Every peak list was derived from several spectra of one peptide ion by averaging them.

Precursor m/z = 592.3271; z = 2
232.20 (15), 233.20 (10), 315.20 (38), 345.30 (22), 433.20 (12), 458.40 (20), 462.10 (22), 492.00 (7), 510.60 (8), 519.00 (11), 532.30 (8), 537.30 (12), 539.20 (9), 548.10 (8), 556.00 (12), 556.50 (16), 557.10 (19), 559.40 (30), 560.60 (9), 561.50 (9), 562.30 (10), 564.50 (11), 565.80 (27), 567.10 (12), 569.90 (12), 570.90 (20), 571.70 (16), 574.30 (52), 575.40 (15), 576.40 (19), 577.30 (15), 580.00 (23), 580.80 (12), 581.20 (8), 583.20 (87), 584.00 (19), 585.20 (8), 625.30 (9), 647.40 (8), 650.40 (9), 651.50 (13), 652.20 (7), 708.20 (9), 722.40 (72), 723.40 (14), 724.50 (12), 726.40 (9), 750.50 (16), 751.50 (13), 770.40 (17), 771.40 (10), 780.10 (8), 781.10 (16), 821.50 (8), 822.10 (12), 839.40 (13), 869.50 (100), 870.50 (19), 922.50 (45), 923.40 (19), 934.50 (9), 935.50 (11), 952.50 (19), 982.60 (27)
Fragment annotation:
- y2+, 232.20
- y3+, 345.30
- y4+, 458.40
- y5+, 559.40
- y6+, 722.40
- y7+, 869.50
- y8+, 982.60
- y8++, 492.00
- b3+, 315.20
- b5+, 625.30
- b6+, 726.40
- b7+, 839.40
- b8+, 952.50
- b7-H2O+, 821.50
- b8-H2O+, 934.50
- b8-NH3+, 935.50
- precursor-H2O++, 583.20
- y5+ iso1, 560.60
- y6+ iso1, 723.40
- y7+ iso1, 870.50
Matches: {"NSLFYTLIGR": 0.99}
Explained intensity: 45%
Cleavages seen: 7 of 9
From protein: DNA polymerase alpha-associated DNA helicase A (hcs1, O94247)
Species: Schizosaccharomyces pombe
Residues whose order the peaks leave open: N1-S2, G9-R10

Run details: The sample originates from Schizosaccharomyces pombe. Precursor fragmentation: CID. Expect fragment mass errors of up to 0.5 m/z.